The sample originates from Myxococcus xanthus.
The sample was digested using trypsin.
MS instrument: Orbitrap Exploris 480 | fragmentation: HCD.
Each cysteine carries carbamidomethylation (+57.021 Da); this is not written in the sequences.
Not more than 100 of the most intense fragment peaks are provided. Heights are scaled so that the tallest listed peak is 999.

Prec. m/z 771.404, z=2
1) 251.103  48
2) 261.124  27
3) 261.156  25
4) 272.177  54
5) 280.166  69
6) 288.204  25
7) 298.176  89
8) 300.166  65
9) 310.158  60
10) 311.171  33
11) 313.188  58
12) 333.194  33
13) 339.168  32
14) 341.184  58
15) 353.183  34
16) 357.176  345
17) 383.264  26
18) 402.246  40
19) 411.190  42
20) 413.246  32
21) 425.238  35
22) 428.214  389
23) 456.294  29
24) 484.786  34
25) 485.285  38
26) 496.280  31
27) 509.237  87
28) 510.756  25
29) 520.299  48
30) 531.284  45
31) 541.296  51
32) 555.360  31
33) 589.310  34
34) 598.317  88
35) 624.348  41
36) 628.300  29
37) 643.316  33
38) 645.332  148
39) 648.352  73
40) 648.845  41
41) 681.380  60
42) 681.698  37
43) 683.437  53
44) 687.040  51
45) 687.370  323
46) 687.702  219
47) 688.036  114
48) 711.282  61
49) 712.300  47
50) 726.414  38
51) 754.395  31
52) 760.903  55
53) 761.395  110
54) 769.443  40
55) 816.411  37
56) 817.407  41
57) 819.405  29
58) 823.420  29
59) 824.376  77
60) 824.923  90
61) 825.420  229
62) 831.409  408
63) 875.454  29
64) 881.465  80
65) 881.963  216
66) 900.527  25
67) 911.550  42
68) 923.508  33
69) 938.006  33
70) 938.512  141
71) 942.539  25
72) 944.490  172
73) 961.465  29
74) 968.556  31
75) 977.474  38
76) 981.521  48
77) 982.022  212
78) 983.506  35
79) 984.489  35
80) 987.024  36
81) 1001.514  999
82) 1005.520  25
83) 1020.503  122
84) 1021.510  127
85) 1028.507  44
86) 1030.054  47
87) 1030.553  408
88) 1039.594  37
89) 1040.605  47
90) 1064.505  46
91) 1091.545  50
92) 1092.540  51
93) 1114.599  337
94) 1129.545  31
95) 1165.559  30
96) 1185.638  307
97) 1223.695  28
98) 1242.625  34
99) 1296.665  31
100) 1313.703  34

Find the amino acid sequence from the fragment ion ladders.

For precursor m/z 771.404 and charge 2+: neutral mass 1540.793 Da.

With water plus a proton (19.018) as the starting point, the y ladder from the C-terminus reads:
y2 288.204: +269.186 = maybe L/I + R; order not shown
y3 402.246: +114.042 = N
y4 531.284: +129.038 = E
y5 645.332: +114.048 = N
y6 831.409: +186.077 = W
y7 944.490: +113.081 = L/I
y8 1001.514: +57.024 = G
y9 1114.599: +113.085 = L/I
y10 1185.638: +71.039 = A
y11 1313.703: +128.065 = Q
Difference between MH+ and the last y ion: 228.10 = maybe D + L/I, or E + V, or M + P, or N + N; order not shown

We read the b series from the N-terminus, starting from a proton (1.007):
b ion 357.176: +356.169 = unidentified residues
b ion 428.214: +71.038 = A
b ion 541.296: +113.082 = L/I
b ion 598.317: +57.021 = G

The steps fix [228.10 Da]QALGLWNEN[269.186 Da], where a mass stands for residues that they leave open. Each L may be isoleucine.

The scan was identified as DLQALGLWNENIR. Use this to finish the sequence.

228.10 = DL (calculated 228.111)
269.186 = IR (calculated 269.185)
Its calculated mass is 1540.800 Da, and the precursor gives 1540.793.

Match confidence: 99%
Peaks accounted for: y2 288.204, int(LQA) 313.188, b3-18 339.168, b3 357.176, y3 402.246, b4-17 411.190, b4 428.214, y4 531.284, b5 541.296, b6 598.317, y5-17 628.300, y5 645.332, y11-18^2 648.352, y11-17^2 648.845, y6 831.409, y7 944.490, y8-18 983.506, y8-17 984.489, y8 1001.514, y9 1114.599, y10 1185.638, y11-17 1296.665, y11 1313.703